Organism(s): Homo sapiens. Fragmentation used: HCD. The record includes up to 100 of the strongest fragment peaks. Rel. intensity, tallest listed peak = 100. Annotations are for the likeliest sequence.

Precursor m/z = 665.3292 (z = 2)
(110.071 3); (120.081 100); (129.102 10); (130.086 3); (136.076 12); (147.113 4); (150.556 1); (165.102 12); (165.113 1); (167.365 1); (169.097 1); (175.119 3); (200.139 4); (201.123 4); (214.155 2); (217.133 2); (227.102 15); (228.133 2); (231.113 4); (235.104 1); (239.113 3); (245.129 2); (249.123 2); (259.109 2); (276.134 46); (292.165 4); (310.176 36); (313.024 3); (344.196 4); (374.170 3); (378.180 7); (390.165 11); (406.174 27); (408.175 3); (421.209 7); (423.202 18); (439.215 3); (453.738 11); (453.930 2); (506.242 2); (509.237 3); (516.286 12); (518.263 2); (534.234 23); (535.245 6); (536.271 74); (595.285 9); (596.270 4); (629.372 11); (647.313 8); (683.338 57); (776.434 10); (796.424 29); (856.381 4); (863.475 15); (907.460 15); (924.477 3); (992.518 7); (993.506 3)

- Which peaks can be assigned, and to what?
  y1 at 147.113, y2 at 310.176, y3 at 439.215, y4 at 536.271, y5 at 683.338, y6 at 796.424, y7 at 924.477, b2 at 259.109, b3 at 406.174, b4 at 534.234, b5 at 647.313, y1-H2O at 129.102, y1-NH3 at 130.086, y2-H2O at 292.165, y3-H2O at 421.209, y4-H2O at 518.263, y7-NH3 at 907.460, y7-H2O++ at 453.738, a2 at 231.113, a3 at 378.180, a4 at 506.242, internal FP-CO at 217.133, internal PE at 227.102, internal FP at 245.129, internal FQ at 276.134, internal FPE at 374.170, internal PEY at 390.165, internal FFQ at 423.202, imm. F at 120.081, imm. Y at 136.076

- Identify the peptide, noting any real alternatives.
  {"(pyro)-QFFQIFPEYK": "99%"}

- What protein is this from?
  Probable serine carboxypeptidase CPVL (CPVL, Q9H3G5), residues 185 to 194.

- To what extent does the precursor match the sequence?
  The theoretical value, m/z 665.3293, yields a relative error of -0.2 ppm.

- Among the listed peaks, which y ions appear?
  y1, y2, y3, y4, y5, y6 and y7.